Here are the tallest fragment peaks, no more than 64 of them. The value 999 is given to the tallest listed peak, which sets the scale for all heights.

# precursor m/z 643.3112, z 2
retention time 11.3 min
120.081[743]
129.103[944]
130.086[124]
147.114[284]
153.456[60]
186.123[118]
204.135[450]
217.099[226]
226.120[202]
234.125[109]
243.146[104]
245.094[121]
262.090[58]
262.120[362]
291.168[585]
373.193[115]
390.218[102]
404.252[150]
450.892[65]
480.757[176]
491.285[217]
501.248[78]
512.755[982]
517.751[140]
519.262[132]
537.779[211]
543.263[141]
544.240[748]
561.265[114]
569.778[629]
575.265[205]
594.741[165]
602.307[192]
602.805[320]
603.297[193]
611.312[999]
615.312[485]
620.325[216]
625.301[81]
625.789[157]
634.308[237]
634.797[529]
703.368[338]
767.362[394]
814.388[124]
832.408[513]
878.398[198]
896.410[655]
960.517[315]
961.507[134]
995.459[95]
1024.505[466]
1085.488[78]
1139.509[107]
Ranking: {"FNKEM[Oxidation]ESLSGK": 0.99}
Formula: C54H88N14O20S
Precursor error: +4.5 ppm
Explained intensity: 75%
Cleavages seen: 10 of 10
Measured neutral mass: 1284.608 Da
What each peak is: 120.08: imm. F, 129.10: y1-H2O, 130.09: y1-NH3, 147.11: y1, 186.12: y2-H2O, 204.14: y2, 234.13: a2, 243.15: internal NK, 245.09: b2-NH3, 262.12: b2, 291.17: y3, 373.19: b3-NH3, 390.22: b3, 404.25: y4, 480.76: y9-CH4SO²⁺, 491.29: y5, 501.25: b4-H2O, 512.76: y9²⁺, 519.26: b4, 537.78: y10-CH4SO²⁺, 561.27: y10-NH3²⁺, 569.78: y10²⁺, 603.30: y6-NH3, 611.31: prec-CH4SO²⁺, 620.33: y6, 634.31: prec-H2O²⁺, 634.80: prec-NH3²⁺, 703.37: y7-CH4SO, 767.36: y7, 832.41: y8-CH4SO, 878.40: y8-H2O, 896.41: y8, 995.46: b8, 1024.51: y9, 1139.51: b10

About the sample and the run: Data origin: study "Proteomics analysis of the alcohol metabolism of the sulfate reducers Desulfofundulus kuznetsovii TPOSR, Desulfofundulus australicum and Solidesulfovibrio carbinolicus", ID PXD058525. Sample conditions: material: cells; genotype: wild type; treatment: electron donor: methanol; dose: 20 mM; medium: sulfate basal medium with cobalt and vitamin B12; time: mid-exponential phase. Proteins were subjected to digestion with trypsin. MS/MS on Orbitrap Exploris 480, fragmentation by HCD.